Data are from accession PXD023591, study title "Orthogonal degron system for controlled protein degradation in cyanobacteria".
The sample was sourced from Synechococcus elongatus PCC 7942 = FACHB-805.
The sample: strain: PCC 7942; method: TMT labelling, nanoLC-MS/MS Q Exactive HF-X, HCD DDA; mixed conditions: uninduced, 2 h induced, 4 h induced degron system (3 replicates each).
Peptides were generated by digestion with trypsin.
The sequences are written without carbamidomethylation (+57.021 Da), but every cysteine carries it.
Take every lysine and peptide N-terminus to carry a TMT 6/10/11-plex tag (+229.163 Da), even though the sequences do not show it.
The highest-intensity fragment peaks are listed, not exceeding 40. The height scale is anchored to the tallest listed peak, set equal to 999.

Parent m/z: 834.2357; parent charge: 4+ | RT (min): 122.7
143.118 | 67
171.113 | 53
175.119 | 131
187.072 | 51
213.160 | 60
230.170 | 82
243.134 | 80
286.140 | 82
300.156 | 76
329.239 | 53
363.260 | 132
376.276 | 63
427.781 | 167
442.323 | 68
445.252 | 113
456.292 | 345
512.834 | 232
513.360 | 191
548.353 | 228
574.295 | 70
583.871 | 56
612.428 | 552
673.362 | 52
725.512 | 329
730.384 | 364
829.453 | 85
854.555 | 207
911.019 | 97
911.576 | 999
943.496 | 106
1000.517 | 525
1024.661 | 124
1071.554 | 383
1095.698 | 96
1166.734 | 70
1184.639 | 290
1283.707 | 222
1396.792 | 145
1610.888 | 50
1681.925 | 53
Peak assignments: 175.12 y(1); 445.25 y(4); 574.30 y(5); 673.36 y(6); 730.38 y(7); 829.45 y(8); 943.50 y(9); 1000.52 y(10); 1071.55 y(11); 1184.64 y(12); 1283.71 y(13); 1396.79 y(14); 1610.89 y(16); 1681.93 y(17); 329.24 b(1); 442.32 b(2); 513.36 b(3); 612.43 b(4); 725.51 b(5); 854.56 b(6); 911.58 b(7); 1024.66 b(8); 1095.70 b(9); 1166.73 b(10); 143.12 AV-CO internal; 171.11 AV internal; 187.07 EG internal; 213.16 VL internal; 243.13 LE internal; 286.14 VAD internal; 300.16 LEG internal; 230.17 whole tag
Rank 1: VLAVLEGIAAATGASVADVIVLAGNVGVEQAAR
Confidence in the match: confident
Modified residues: only the fixed ones | Mass error: +8.0 ppm | Share of listed intensity explained: 82% | Cleavages seen: 24 of 32 | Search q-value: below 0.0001 | Protein: Catalase-peroxidase (katG, Q31MN3) | Position in protein: 506-538 | Observed mass: 3332.914 Da | Residues the ladder does not order: A11-V16, D18-V19, Q30-A32